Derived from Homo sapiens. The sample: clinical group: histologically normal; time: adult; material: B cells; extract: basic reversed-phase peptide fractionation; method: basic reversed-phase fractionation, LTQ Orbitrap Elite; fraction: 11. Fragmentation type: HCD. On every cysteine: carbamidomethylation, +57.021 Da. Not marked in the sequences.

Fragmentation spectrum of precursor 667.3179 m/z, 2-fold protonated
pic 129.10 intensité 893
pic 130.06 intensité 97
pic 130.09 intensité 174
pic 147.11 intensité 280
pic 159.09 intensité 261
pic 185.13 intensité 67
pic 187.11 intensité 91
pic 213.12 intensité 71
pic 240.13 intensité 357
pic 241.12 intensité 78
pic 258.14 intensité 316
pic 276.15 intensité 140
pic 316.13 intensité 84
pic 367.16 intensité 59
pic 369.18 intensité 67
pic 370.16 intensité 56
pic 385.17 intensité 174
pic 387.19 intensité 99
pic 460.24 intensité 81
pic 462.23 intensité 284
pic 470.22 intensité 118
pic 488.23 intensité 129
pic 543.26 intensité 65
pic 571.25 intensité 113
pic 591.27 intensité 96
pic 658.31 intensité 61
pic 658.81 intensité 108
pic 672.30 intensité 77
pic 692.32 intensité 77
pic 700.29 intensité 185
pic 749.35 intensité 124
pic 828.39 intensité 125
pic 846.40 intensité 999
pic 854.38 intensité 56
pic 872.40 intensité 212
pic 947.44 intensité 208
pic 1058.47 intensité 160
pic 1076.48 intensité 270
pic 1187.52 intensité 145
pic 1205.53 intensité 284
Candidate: KEETPGTEWEK
Certainty: 99%
Also possible: none close
Modifications: none
Chemical formula: C58H88N14O22
Error: +1.1 ppm
Bond coverage: 10 of 10
Protein match: Clathrin light chain B (CLTB, P09497)
Residues: 184-194
Organism: Homo sapiens
Neutral mass: 1332.621 Da
Order not fixed by the main ion series: none
Ion assignments: {"846.40": "y7", "129.10": "y1-H2O", "240.13": "b2-H2O", "258.14": "b2", "462.23": "y3", "1205.53": "y10", "147.11": "y1", "1076.48": "y9", "159.09": "imm. W", "872.40": "b8", "947.44": "y8", "700.29": "int(PGTEWE)", "385.17": "int(ETPG)", "130.09": "y1-NH3", "1058.47": "b9", "1187.52": "b10", "276.15": "y2", "488.23": "b4", "828.39": "y7-H2O", "749.35": "y6", "470.22": "b4-H2O", "571.25": "int(PGTEW)", "658.81": "precursor-NH3^2+", "387.19": "b3", "591.27": "y4", "316.13": "int(EW)", "460.24": "a4", "241.12": "b2-NH3", "692.32": "y5", "369.18": "b3-H2O", "658.31": "precursor-H2O^2+", "370.16": "b3-NH3", "854.38": "b8-H2O"}